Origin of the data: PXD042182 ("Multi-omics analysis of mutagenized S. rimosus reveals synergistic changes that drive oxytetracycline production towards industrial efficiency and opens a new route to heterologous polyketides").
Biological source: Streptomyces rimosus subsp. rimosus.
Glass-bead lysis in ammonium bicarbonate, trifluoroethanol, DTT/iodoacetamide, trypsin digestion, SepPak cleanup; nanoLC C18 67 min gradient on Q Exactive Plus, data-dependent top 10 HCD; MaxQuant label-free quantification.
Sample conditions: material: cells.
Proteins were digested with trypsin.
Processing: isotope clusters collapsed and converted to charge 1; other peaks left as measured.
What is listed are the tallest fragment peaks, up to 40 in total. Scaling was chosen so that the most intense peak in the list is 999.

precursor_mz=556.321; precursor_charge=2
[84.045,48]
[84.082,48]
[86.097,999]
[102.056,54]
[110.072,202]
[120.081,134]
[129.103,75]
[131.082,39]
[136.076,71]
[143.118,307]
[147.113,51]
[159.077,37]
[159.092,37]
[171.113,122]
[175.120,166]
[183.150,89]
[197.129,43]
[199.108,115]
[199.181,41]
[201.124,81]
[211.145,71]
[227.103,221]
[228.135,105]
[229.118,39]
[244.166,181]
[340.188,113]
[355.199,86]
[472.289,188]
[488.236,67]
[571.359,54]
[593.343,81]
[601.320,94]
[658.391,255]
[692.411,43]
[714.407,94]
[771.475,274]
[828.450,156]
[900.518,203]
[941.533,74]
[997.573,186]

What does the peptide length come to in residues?
10 amino acid residues.

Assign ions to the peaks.
y1+ +K (147.113) | y2+ +P (244.166) | y4+ +DE (488.236) | y5+ +L (601.320) | y6+ +L (714.407) | y7+ +N (828.450) | y8+ +I (941.533) | b2+ +GI (171.113) | y1-H2O+ (129.103) | y3-H2O+ (355.199) | a2+ (143.118) | int EP-CO (199.108) | int LD-CO (201.124) | int EP (227.103) | int IN (228.135) | int LD (229.118) | Imm-E-H2O (84.045) | Imm-K-NH3 (84.082) | Imm-L/I (86.097) | Imm-E (102.056)

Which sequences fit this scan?
GIINLLDEPK
Certainty: confident
Close rivals: none found

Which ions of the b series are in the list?
b2.

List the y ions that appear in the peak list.
y1, y2, y4, y5, y6, y7 and y8.